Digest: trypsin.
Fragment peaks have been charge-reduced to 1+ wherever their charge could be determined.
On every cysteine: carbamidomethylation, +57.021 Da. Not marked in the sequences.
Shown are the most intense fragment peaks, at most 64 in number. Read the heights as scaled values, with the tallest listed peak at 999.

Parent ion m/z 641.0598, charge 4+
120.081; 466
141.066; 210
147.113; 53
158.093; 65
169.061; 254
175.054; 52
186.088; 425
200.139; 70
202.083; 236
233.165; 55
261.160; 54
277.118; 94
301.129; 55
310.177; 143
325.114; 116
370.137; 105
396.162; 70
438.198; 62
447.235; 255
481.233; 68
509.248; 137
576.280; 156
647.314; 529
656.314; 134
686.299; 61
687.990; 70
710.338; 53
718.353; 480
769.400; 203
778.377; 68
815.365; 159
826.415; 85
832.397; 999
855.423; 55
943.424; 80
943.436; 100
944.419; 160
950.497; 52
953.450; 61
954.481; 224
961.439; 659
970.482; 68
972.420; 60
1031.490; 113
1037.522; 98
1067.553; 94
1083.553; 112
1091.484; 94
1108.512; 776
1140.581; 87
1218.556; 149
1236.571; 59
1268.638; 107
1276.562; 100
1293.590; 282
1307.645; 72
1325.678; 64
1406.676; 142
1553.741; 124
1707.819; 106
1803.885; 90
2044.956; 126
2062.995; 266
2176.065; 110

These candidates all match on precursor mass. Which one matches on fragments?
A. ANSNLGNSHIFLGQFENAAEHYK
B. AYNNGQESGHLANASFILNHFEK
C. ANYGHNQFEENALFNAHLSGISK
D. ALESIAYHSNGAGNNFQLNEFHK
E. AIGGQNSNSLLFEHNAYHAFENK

Candidate A. The number of matched b and y ions is 18 for A, 1 for B, 2 for C, 1 for D and 2 for E.

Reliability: 0.99
Matched peaks: 147.11 [y1], 310.18 [y2], 447.24 [y3], 576.28 [y4], 647.31 [y5], 718.35 [y6], 832.40 [y7], 961.44 [y8], 1108.51 [y9], 1236.57 [y10], 1293.59 [y11], 1406.68 [y12], 1553.74 [y13], 1803.89 [y15], 1031.49 [y18^2+], 687.99 [y18^3+], 186.09 [b2], 1268.64 [b12], 815.37 [y7-NH3], 943.42 [y8-H2O], 944.42 [y8-NH3], 1091.48 [y9-NH3], 1218.56 [y10-H2O], 1276.56 [y11-NH3], 2044.96 [y18-NH3], 169.06 [b2-NH3], 370.14 [b4-NH3], 1307.65 [b13-H2O], 158.09 [a2], 202.08 [int. NS], 233.17 [int. IF-CO], 261.16 [int. IF], 277.12 [int. FE], 301.13 [int. HY], 396.16 [int. GNSH], 120.08 [Imm-F]